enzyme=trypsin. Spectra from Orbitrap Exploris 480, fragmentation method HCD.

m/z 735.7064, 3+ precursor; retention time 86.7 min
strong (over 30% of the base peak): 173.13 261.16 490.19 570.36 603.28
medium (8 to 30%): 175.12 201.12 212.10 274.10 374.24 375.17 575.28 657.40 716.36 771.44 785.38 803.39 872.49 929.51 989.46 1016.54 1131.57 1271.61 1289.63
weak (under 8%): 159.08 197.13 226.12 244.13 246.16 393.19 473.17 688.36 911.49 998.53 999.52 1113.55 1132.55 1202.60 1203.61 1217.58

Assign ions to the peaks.
159.08 [int SA]; 173.13 [a2]; 197.13 [int VP]; 201.12 [b2]; 212.10 [int PN]; 244.13 [y2-NH3]; 261.16 [y2]; 274.10 [int SAD]; 374.24 [y3]; 375.17 [int PNY]; 490.19 [int PNYD]; 570.36 [y5]; 575.28 [b5]; 603.28 [int PNYDL]; 657.40 [y6]; 716.36 [int PNYDLL]; 771.44 [y7]; 785.38 [b7-H2O]; 803.39 [b7]; 872.49 [y8]; 911.49 [y9-H2O]; 929.51 [y9]; 998.53 [y10-H2O]; 999.52 [y10-NH3]; 1016.54 [y10]; 1113.55 [y11-H2O]; 1131.57 [y11]; 1202.60 [y12]; 1203.61 [y12 M+1]; 1289.63 [y13]

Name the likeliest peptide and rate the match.
1. TVPNYDLLSADSGTNSPVINK	near certain

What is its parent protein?
Tectonic domain-containing protein (RvY_12635-1, A0A1D1VM63, Ramazzottius varieornatus), residues 288 to 308.

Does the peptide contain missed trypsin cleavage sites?
No missed sites.

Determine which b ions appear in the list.
b2, b5 and b7.